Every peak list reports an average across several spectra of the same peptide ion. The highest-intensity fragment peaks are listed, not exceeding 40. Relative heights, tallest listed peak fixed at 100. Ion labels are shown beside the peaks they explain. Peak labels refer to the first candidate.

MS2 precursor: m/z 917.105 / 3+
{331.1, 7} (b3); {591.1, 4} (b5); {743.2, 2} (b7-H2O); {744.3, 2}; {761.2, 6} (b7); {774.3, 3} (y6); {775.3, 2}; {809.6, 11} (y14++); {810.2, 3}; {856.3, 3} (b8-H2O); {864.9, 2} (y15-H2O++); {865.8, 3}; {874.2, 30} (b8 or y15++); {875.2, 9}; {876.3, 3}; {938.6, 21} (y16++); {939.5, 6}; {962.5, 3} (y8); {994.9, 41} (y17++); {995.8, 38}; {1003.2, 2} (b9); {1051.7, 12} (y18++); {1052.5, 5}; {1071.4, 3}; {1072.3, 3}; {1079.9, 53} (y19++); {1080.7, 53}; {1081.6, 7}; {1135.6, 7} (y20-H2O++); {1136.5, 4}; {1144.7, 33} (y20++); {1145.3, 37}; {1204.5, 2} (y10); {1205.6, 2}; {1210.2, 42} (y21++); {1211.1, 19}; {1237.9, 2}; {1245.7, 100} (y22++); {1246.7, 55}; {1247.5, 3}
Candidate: C[Carbamidomethyl]VAMEGLIEEANEVIESTEKNEVR - 0.99
Elemental formula: C113H189N31O44S2
Monoisotopic mass: 2748.2946 Da
Organism: Escherichia coli

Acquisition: Derived from Escherichia coli. Fragment ions were generated by CID. Expect fragment mass errors of up to 0.5 m/z.